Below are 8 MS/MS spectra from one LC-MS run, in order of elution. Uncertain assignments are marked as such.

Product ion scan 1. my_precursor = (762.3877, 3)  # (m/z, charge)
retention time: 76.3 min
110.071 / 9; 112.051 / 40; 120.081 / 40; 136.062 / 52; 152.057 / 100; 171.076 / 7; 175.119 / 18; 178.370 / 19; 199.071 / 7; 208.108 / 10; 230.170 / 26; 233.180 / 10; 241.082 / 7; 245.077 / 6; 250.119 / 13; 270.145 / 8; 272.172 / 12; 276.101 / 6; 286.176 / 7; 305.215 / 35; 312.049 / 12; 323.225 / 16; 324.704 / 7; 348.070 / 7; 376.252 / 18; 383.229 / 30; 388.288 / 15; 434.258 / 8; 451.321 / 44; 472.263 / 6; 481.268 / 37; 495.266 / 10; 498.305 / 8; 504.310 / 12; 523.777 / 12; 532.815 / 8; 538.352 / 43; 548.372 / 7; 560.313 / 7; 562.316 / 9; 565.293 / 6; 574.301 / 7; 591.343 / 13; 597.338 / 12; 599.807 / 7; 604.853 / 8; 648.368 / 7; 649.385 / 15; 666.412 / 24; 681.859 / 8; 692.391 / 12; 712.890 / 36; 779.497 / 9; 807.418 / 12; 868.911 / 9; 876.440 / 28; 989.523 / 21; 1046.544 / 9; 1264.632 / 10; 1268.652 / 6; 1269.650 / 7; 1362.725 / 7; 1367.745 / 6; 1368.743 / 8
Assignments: 451.321 -> y1; 538.352 -> y2; 666.412 -> y3; 779.497 -> y4; 376.252 -> b1; 504.310 -> b2; 591.343 -> b3; 692.391 -> b4; 807.418 -> b5; 649.385 -> y3-NH3; 324.704 -> y3-H2O++; 562.316 -> y8-H2O++; 876.440 -> b6-H3PO4; 989.523 -> b7-H3PO4; 1046.544 -> b8-H3PO4; 305.215 -> intact tag
Best hit: (tmtpro)-AQSTDS(ph)LGTSSSLQSK(tmtpro)
Assignment confidence: 0.99
PTMs: a TMTpro tag on the N-terminus, phosphorylation on S6 and a TMTpro tag on K16; Cleavages seen: 9 of 15; Source protein: Rab GTPase-binding effector protein 1 (Rabep1, O35551); Location: 405-420

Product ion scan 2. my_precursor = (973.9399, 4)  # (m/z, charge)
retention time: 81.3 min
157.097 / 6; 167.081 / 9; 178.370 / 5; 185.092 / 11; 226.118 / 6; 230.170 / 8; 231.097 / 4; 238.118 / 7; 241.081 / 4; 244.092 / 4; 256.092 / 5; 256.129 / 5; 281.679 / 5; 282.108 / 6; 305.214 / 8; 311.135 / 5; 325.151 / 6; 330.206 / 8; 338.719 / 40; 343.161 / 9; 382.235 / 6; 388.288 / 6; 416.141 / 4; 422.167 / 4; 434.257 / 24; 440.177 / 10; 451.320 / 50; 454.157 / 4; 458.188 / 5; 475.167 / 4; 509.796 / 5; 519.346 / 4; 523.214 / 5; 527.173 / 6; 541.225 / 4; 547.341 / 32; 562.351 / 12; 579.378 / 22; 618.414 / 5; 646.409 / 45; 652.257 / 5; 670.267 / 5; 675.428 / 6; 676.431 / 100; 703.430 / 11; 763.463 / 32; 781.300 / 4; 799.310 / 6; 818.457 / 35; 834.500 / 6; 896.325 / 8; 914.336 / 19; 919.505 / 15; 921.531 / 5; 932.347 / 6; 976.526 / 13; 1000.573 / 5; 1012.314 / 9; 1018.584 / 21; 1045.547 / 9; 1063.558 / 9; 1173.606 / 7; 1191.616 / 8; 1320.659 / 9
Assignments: 451.320 -> y1; 579.378 -> y2; 676.431 -> y3; 338.719 -> y3++; 763.463 -> y4; 382.235 -> y4++; 834.500 -> y5; 921.531 -> y6; 1018.584 -> y7; 509.796 -> y7++; 434.257 -> b1; 547.341 -> b2; 646.409 -> b3; 703.430 -> b4; 818.457 -> b5; 919.505 -> b6; 976.526 -> b7; 1063.558 -> b8; 1191.616 -> b9; 1320.659 -> b10; 562.351 -> y2-NH3; 281.679 -> y2-NH3++; 330.206 -> y3-NH3++; 1000.573 -> y7-H2O; 1045.547 -> b8-H2O; 1173.606 -> b9-H2O; 519.346 -> a2; 618.414 -> a3; 157.097 -> VG internal; 167.081 -> PS-H2O internal; 185.092 -> PS internal; 226.118 -> QP internal; 231.097 -> ET internal; 238.118 -> PSA-H2O internal; 244.092 -> NE internal; 256.129 -> PSA internal; 343.161 -> PSAS internal; 416.141 -> EGDN internal; 475.167 -> TEED internal; 305.214 -> intact tag
Best hit: (tmtpro)-ELVGDTGSQEGDNEQPS(ph)GSETEEDPSASPQK(tmtpro)
Assignment confidence: 0.40
Other possibilities: (tmtpro)-ELVGDTGSQEGDNEQPSGS(ph)ETEEDPSASPQK(tmtpro), probability 0.40; (tmtpro)-ELVGDTGSQEGDNEQPSGSET(ph)EEDPSASPQK(tmtpro), probability 0.20
Positional isomers that this scan does not fully resolve.
Source protein: Small integral membrane protein 13 (Smim13, E9Q942); Location: 43-73

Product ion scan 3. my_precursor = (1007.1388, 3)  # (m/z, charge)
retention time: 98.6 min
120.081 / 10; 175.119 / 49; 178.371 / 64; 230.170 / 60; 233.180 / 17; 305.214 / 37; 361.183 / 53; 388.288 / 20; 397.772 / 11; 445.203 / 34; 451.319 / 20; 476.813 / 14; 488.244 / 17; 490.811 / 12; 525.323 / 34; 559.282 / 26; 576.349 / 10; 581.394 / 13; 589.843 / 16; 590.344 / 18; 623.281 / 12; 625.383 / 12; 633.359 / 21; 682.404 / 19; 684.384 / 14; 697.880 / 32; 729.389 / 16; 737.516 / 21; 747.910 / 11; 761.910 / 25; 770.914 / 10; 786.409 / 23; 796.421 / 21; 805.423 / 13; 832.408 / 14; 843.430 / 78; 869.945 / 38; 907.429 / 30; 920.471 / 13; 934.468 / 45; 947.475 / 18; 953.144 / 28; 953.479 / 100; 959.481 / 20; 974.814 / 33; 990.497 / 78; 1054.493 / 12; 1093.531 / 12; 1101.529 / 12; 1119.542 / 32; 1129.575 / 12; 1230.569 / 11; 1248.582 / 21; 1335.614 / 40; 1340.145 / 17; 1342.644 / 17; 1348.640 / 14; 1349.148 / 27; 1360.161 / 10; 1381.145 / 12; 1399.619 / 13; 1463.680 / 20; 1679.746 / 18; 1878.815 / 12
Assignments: 175.119 -> y1; 623.281 -> y5; 907.429 -> y9; 1054.493 -> y10; 1399.619 -> y13; 737.516 -> b1; 397.772 -> b2++; 490.811 -> b3++; 488.244 -> y4-CH4SO; 559.282 -> y5-CH4SO; 729.389 -> y7-CH4SO; 786.409 -> y8-CH4SO; 843.430 -> y9-CH4SO; 990.497 -> y10-CH4SO; 1119.542 -> y11-CH4SO; 1248.582 -> y12-CH4SO; 1335.614 -> y13-CH4SO; 1463.680 -> y14-CH4SO; 1679.746 -> y16-CH4SO; 525.323 -> b4-H3PO4++; 589.843 -> b5-H3PO4++; 633.359 -> b6-H3PO4++; 697.880 -> b7-H3PO4++; 761.910 -> b8-H3PO4++; 805.423 -> b9-H3PO4++; 869.945 -> b10-H3PO4++; 934.468 -> b11-H3PO4++; 1093.531 -> b15-H3PO4++; 120.081 -> immonium F; 305.214 -> intact tag; 590.344 -> b5-H3PO4++ 13C
Best hit: (tmtpro)-K(tmtpro)GWS(ph)ESEQSEEFGGGIATM(ox)ER
Assignment confidence: 0.98
PTMs: a TMTpro tag on the N-terminus, a TMTpro tag on K1, phosphorylation on S4 and oxidation on M19; Cleavages seen: 8 of 20; Source protein: LIM domain and actin-binding protein 1 (Lima1, Q9ERG0); Location: 612-632

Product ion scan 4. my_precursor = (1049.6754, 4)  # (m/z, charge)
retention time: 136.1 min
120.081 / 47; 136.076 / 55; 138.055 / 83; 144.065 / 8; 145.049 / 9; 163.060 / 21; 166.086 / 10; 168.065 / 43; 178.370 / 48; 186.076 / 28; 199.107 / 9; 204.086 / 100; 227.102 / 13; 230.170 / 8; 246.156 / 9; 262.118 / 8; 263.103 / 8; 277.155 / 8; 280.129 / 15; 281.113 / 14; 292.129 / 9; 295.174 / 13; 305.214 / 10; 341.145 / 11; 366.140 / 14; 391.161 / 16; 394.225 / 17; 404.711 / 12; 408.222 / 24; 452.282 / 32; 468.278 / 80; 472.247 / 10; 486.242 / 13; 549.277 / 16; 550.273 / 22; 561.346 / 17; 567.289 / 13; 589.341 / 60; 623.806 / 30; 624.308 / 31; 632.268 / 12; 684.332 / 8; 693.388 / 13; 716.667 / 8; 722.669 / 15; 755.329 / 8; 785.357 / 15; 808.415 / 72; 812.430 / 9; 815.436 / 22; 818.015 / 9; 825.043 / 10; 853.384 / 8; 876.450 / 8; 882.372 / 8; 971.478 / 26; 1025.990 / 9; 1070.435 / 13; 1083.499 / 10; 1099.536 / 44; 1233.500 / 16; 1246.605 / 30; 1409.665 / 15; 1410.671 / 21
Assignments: 246.156 -> y2; 567.289 -> y5; 452.282 -> b1; 589.341 -> b2; 295.174 -> b2++; 815.436 -> b4; 408.222 -> b4++; 785.357 -> b10++; 549.277 -> y5-H2O; 882.372 -> y8-H3PO4; 1070.435 -> y10-H3PO4; 1233.500 -> y11-H3PO4; 561.346 -> a2; 120.081 -> immonium F; 136.076 -> immonium Y; 305.214 -> intact tag
Best hit: (tmtpro)-FHPEPY(ph)GLEDDQRSMGYDDLDYGMMS(ph)DYGTAR
Assignment confidence: 0.50
Other possibilities: (tmtpro)-FHPEPYGLEDDQRS(ph)MGYDDLDYGMMS(ph)DYGTAR, probability 0.20; (tmtpro)-FHPEPY(ph)GLEDDQRSMGYDDLDYGMMSDYGT(ph)AR, probability 0.10; (tmtpro)-FHPEPYGLEDDQRSMGY(ph)DDLDYGMMS(ph)DYGTAR, probability 0.05
Positional isomers that this scan does not fully resolve.

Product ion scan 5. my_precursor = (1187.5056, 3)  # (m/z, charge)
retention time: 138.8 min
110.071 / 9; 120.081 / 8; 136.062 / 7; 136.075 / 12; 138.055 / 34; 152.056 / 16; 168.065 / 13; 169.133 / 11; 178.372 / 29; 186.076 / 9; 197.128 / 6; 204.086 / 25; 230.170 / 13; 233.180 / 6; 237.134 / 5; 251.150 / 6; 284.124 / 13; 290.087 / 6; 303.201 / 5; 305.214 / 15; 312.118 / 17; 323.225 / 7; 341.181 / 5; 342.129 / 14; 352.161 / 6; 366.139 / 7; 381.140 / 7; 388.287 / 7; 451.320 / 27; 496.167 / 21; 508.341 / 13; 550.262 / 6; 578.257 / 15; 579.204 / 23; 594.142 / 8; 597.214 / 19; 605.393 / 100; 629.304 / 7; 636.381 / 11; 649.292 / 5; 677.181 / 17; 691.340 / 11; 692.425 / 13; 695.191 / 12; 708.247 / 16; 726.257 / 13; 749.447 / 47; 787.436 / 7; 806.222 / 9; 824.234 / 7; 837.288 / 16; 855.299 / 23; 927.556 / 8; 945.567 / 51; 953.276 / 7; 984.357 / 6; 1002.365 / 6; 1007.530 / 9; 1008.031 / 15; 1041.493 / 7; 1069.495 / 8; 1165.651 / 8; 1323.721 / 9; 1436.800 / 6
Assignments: 451.320 -> y1; 508.341 -> y2; 605.393 -> y3; 303.201 -> y3++; 692.425 -> y4; 749.447 -> y5; 945.567 -> y7; 1165.651 -> y9; 1323.721 -> y11; 1436.800 -> y12; 787.436 -> y13++; 1007.530 -> y17++; 927.556 -> y7-H2O; 312.118 -> b3-H3PO4; 594.142 -> b5-H3PO4; 695.191 -> b6-H3PO4; 824.234 -> b7-H3PO4; 953.276 -> b8-H3PO4; 169.133 -> PV-CO internal; 197.128 -> PV internal; 237.134 -> VH internal; 251.150 -> HL internal; 284.124 -> DAP internal; 341.181 -> PVGS internal; 342.129 -> PED internal; 352.161 -> DVH internal; 578.257 -> PEDVH internal; 691.340 -> PEDVHL internal; 110.071 -> immonium H; 120.081 -> immonium F; 136.075 -> immonium Y; 305.214 -> intact tag; 1008.031 -> y17++ 13C
Best hit: (ac)-AS(ph)ES(ph)DTEEFYDAPEDVHLGTGYPVGSPGK(tmtpro)
Assignment confidence: 0.70
Other possibilities: (ac)-AS(ph)ESDT(ph)EEFYDAPEDVHLGTGYPVGSPGK(tmtpro), probability 0.20; (ac)-ASES(ph)DT(ph)EEFYDAPEDVHLGTGYPVGSPGK(tmtpro), probability 0.05
Positional isomers that this scan does not fully resolve.
Source protein: WD repeat-containing protein 44 (Wdr44, Q6NVE8); Location: 2-30

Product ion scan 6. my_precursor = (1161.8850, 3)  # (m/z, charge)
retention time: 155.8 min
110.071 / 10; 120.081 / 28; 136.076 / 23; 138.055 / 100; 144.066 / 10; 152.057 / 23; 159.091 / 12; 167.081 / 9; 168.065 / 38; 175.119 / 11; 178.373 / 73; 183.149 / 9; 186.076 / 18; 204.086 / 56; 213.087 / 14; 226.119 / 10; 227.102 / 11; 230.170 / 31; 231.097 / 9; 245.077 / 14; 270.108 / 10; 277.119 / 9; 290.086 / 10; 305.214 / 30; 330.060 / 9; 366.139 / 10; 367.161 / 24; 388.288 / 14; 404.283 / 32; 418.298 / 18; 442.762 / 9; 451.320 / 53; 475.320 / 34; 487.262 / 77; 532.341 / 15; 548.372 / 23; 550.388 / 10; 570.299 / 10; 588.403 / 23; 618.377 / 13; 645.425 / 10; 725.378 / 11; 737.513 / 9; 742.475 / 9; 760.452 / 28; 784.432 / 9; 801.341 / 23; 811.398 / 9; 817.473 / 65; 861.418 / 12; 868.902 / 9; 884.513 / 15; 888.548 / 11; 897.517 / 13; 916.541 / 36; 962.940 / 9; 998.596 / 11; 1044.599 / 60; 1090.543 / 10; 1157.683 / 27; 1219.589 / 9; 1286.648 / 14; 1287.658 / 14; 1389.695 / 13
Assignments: 175.119 -> y1; 487.262 -> y5; 404.283 -> b1; 475.320 -> b2; 588.403 -> b3; 645.425 -> b4; 760.452 -> b5; 817.473 -> b6; 916.541 -> b7; 1044.599 -> b8; 1157.683 -> b9; 570.299 -> y6-H3PO4; 888.548 -> a7; 270.108 -> PGD internal; 367.161 -> PPGD internal; 120.081 -> immonium F; 136.076 -> immonium Y; 305.214 -> intact tag
Best hit: (tmtpro)-VALGDGVQLPPGDYSTTPGGTLFS(ph)TT(ph)PGGTR
Assignment confidence: 0.35
Other possibilities: (tmtpro)-VALGDGVQLPPGDYSTTPGGTLFST(ph)T(ph)PGGTR, probability 0.15; (tmtpro)-VALGDGVQLPPGDYSTT(ph)PGGTLFSTT(ph)PGGTR, probability 0.10; (tmtpro)-VALGDGVQLPPGDYSTTPGGT(ph)LFSTT(ph)PGGTR, probability 0.05
Positional isomers that this scan does not fully resolve.

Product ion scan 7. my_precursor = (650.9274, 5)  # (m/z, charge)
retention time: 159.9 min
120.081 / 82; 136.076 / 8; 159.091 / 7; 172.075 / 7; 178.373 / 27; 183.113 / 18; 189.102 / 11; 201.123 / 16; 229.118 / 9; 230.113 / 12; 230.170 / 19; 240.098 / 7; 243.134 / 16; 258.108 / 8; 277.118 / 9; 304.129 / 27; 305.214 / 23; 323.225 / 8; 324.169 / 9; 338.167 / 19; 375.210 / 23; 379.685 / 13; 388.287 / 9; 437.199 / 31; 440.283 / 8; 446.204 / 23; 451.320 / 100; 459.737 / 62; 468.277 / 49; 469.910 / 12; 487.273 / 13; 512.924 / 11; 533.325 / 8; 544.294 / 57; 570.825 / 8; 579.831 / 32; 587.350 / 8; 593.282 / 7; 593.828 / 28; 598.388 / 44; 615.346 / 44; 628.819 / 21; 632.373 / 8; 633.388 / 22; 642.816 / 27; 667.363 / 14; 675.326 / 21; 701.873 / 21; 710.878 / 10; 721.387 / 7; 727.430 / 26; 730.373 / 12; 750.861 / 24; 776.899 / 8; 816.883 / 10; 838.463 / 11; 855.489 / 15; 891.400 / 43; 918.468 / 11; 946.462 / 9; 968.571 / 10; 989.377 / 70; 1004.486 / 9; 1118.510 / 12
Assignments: 451.320 -> y1; 598.388 -> y2; 727.430 -> y3; 855.489 -> y4; 968.571 -> y5; 593.282 -> b8++; 642.816 -> b9++; 838.463 -> y4-NH3; 487.273 -> b7-H3PO4++; 544.294 -> b8-H3PO4++; 593.828 -> b9-H3PO4++; 667.363 -> b10-H3PO4++; 710.878 -> b11-H3PO4++; 750.861 -> b11-H2O++; 120.081 -> immonium F; 305.214 -> intact tag
Best hit: (tmtpro)-RIEGGSS(ph)NVFSMFEQTQIQEFK(tmtpro)
Assignment confidence: 0.50
Other possibilities: (tmtpro)-RIEGGS(ph)SNVFSMFEQTQIQEFK(tmtpro), probability 0.40
Positional isomers that this scan does not fully resolve.

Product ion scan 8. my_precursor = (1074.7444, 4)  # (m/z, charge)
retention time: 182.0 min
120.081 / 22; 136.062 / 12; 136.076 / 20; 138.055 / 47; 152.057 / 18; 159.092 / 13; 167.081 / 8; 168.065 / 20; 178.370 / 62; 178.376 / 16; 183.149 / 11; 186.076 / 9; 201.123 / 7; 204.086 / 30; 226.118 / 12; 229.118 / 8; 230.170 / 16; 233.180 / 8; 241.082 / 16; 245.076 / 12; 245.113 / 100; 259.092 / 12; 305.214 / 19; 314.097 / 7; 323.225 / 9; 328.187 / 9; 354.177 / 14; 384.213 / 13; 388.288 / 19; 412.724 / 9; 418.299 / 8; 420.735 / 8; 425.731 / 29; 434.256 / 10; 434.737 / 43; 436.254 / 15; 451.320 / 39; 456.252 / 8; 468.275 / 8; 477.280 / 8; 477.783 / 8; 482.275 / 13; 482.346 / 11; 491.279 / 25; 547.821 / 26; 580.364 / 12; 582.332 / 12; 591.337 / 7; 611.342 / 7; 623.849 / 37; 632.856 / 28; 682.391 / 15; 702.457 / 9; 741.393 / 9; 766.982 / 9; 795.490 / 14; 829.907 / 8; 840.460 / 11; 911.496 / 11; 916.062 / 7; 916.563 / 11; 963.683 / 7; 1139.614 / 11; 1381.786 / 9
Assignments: 245.113 -> y2; 436.254 -> b1; 384.213 -> b4++; 434.737 -> b5++; 491.279 -> b6++; 547.821 -> b7++; 425.731 -> b5-H2O++; 482.275 -> b6-H2O++; 582.332 -> b8-H3PO4++; 632.856 -> b9-H3PO4++; 682.391 -> b10-H3PO4++; 328.187 -> DLV internal; 354.177 -> PQQ internal; 120.081 -> immonium F; 305.214 -> intact tag
Best hit: (tmtpro)-MPPHTILS(ph)TVPQQMFSDAGSGDDALDGDDDLVIDIPE
Assignment confidence: 0.40
Other possibilities: (tmtpro)-MPPHTILST(ph)VPQQMFSDAGSGDDALDGDDDLVIDIPE, probability 0.15; (tmtpro)-MPPHTILSTVPQQMFS(ph)DAGSGDDALDGDDDLVIDIPE, probability 0.10; (tmtpro)-MPPHTILSTVPQQMFSDAGS(ph)GDDALDGDDDLVIDIPE, probability 0.10
Positional isomers that this scan does not fully resolve.
Source protein: INO80 complex subunit E (Ino80e, D3Z3H0); Location: 208-244

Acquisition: The sample is from Mus musculus. Recorded for this sample: material: pancreas tissue; extract: phosphopeptide enrichment (Fe-NTA). The protease here was trypsin. Acquisition: HCD on Orbitrap Fusion Lumos.